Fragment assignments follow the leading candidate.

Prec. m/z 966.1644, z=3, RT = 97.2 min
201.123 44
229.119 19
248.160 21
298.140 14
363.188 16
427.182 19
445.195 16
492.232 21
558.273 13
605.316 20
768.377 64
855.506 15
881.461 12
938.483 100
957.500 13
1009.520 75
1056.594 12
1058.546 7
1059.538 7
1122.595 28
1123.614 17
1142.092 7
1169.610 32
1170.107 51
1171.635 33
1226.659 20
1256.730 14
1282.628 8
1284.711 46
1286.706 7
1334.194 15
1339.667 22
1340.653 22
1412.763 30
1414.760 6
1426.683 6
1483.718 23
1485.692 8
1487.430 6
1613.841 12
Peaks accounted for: a(2) at 201.123 | b(2) at 229.119 | y(2) at 248.160 | b(3)-H2O at 298.140 | y(3) at 363.188 | b(4)-H2O at 427.182 | b(4) at 445.195 | y(4) at 492.232 | b(5) at 558.273 | y(5) at 605.316 | y(6) at 768.377 | y(7) at 881.461 | y(8) at 938.483 | b(9) at 957.500 | y(9) at 1009.520 | b(10) at 1058.546 | y(10) at 1122.595 | y(22) 2+ at 1169.610 | y(22) 2+ iso1 at 1170.107 | b(11) at 1171.635 | y(11) at 1282.628 | b(12) at 1284.711 | y(25) 2+ at 1334.194 | y(12) at 1339.667 | b(13) at 1412.763 | y(13) at 1426.683 | y(14) at 1483.718 | b(16) at 1613.841
Plausible peptides: {"DLSELGSVRTLLQGSGC[Carbamidomethyl]LAGIYLEDTK selected as M+1": "high, 90%"}
Modified residues: carbamidomethylation on C17; Formula: C124H207N33O44S; Calculated mass: 2894.4695 Da; Bonds covered: 20 of 26; Measured neutral mass: 2895.471 Da (M+1 peak); Stretches of unproven order: D1-L2, S3-E4, G6-R9, T26-K27

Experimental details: The sample was sourced from Homo sapiens. The study identifies SUMO-2 target proteins whose SUMOylation changes under replication stress in human cells. U2OS cells expressing His10-SUMO-2 were treated with hydroxyurea for 0, 2 or 24 hours, with parental U2OS cells as purification control, in five biological replicates; a site-specific approach mapped SUMO-2 acceptor lysines. The sample: strain: U2OS; treatment: hydroxyurea; time: 24 h; extract: His10-SUMO-2 conjugate purification (denaturing). The digesting enzyme was trypsin. Fragmentation type: HCD.